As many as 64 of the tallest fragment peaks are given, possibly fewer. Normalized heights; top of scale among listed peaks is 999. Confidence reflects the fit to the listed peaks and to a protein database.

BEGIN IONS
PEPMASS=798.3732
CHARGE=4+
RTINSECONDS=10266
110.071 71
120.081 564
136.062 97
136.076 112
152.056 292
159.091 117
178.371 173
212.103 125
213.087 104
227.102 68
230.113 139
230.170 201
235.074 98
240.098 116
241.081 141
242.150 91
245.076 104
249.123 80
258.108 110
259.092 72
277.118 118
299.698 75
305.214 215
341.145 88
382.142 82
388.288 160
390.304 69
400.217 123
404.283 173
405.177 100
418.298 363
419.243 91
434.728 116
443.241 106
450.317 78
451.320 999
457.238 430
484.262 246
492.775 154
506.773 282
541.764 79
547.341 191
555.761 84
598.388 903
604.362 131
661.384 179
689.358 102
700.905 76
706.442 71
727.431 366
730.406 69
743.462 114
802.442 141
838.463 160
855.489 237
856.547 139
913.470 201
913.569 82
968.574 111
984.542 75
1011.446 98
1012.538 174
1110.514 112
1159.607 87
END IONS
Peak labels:
* 451.32 = y(1) +K[TMTpro]
* 598.39 = y(2) +F
* 299.70 = y(2)++
* 727.43 = y(3) +E
* 855.49 = y(4) +Q
* 968.57 = y(5) +I
* 418.30 = b(1) +[TMTpro]-I
* 547.34 = b(2) +E
* 604.36 = b(3) +G
* 661.38 = b(4) +G
* 838.46 = y(4)-NH3
* 419.24 = y(4)-H2O++
* 730.41 = b(5)-H3PO4
* 1011.45 = b(7)-H3PO4
* 1110.51 = b(8)-H3PO4
* 390.30 = a(1)
* 212.10 = int. QT-H2O
* 230.11 = int. QT
* 235.07 = int. SM[Oxidation]
* 240.10 = int. EQ-H2O
* 242.15 = int. QI
* 249.12 = int. FE-CO
* 258.11 = int. EQ
* 277.12 = int. FE
* 382.14 = int. FSM[Oxidation]
* 405.18 = int. FEQ
* 120.08 = imm. F
* 305.21 = tag ion
Match: [TMTpro]-IEGGS[Phospho]S[Phospho]NVFSM[Oxidation]FEQTQIQEFK[TMTpro]
Estimated probability: 99%
Modified residues: a TMTpro tag on the N-terminus, phosphorylation on S5, phosphorylation on S6, oxidation on M11 and a TMTpro tag on K21
Molecular formula: C122[13C]14H212N28[15N]4O49P2S
Matched intensity: 55%
Bonds covered: 9 of 20
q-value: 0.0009
Measured neutral mass: 3189.464 Da
Residues the ladder does not order: S5-Q16

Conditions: The biological source of the sample is Mus musculus. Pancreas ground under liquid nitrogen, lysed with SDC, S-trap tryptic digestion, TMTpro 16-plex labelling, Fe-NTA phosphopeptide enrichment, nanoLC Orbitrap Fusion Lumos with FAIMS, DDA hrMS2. The sample: material: pancreas tissue; extract: phosphopeptide enrichment (Fe-NTA). Proteolysis was carried out with trypsin. Mass spectrometer Orbitrap Fusion Lumos, fragmentation HCD.